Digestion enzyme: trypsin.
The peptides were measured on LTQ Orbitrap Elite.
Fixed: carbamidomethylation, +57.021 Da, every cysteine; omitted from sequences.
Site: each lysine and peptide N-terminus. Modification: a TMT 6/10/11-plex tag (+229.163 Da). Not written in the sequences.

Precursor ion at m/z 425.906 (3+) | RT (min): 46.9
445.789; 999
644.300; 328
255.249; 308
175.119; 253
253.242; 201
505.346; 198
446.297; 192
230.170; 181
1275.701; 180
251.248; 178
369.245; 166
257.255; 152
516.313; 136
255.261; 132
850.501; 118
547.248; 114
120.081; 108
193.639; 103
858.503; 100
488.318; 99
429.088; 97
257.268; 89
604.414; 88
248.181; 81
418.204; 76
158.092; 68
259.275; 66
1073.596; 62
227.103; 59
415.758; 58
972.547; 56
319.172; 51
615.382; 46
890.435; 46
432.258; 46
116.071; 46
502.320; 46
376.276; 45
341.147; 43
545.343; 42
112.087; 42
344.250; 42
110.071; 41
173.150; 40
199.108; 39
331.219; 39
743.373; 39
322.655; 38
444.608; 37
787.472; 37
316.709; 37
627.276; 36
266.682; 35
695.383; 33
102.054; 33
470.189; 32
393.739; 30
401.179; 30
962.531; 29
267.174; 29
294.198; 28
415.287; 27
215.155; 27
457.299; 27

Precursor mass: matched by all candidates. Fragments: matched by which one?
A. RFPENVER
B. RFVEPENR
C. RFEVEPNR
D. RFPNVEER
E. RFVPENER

RFVPENER, listed as E.

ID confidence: 0.99
Peak assignments:
- 175.119: y1
- 418.204: y3
- 547.248: y4
- 644.300: y5
- 322.655: y5++
- 743.373: y6
- 890.435: y7
- 193.639: b1++
- 267.174: b2++
- 316.709: b3++
- 858.503: b5
- 972.547: b6
- 158.092: y1-NH3
- 401.179: y3-NH3
- 627.276: y5-NH3
- 516.313: b2-NH3
- 615.382: b3-NH3
- 505.346: a2
- 604.414: a3
- 1275.701: parent
- 341.147: internal PEN
- 470.189: internal PENE
- 102.054: immonium E
- 112.087: immonium R-NH3
- 120.081: immonium F
- 230.170: intact tag